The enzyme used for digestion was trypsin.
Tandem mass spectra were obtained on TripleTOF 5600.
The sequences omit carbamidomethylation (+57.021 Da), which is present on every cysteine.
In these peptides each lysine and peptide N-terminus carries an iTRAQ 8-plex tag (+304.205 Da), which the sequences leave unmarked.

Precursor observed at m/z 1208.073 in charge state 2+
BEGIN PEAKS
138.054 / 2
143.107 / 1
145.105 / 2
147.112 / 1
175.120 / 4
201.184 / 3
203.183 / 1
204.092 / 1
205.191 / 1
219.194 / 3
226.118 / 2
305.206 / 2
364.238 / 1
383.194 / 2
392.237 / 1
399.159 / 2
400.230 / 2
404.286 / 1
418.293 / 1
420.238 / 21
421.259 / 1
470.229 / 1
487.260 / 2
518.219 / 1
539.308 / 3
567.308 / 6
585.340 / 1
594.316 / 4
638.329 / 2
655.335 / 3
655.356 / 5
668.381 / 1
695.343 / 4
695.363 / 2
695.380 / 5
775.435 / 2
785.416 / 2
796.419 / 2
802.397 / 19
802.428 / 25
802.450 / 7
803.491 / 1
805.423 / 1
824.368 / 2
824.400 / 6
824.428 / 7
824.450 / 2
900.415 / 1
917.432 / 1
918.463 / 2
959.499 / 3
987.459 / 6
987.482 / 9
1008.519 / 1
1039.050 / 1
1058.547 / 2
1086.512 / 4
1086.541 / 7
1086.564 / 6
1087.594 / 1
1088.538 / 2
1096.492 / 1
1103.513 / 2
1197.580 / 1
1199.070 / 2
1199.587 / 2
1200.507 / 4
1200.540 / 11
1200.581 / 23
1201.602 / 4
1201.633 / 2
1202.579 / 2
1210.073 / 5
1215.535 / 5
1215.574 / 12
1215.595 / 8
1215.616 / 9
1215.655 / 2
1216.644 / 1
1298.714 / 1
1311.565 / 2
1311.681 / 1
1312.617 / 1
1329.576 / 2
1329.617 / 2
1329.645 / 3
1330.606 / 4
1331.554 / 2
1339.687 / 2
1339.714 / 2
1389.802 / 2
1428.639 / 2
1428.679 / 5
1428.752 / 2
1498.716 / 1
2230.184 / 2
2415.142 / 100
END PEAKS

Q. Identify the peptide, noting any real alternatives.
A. DFQEYVEPGEDFPASPQR
Reliability: near certain

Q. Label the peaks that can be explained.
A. 175.120 -> y1; 383.194 -> internal VEPG; 400.230 -> y3; 420.238 -> b1; 470.229 -> y4-NH3; 487.260 -> y4; 539.308 -> a2; 567.308 -> b2; 638.329 -> y6-NH3; 655.356 -> y6; 695.363 -> b3; 796.419 -> a4; 802.428 -> y7; 824.400 -> b4; 900.415 -> y8-NH3; 917.432 -> y8; 987.482 -> b5; 1058.547 -> a6; 1086.541 -> b6; 1103.513 -> y10; 1197.580 -> b7-H2O; 1199.070 -> precursor-H2O++; 1200.581 -> y11; 1215.574 -> b7; 1312.617 -> b8; 1329.617 -> y12; 1428.679 -> y13; 1498.716 -> b10; 2415.142 -> precursor

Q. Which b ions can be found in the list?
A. b1, b2, b3, b4, b5, b6, b7, b8 and b10.

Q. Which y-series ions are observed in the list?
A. y1, y3, y4, y6, y7, y8, y10, y11, y12 and y13.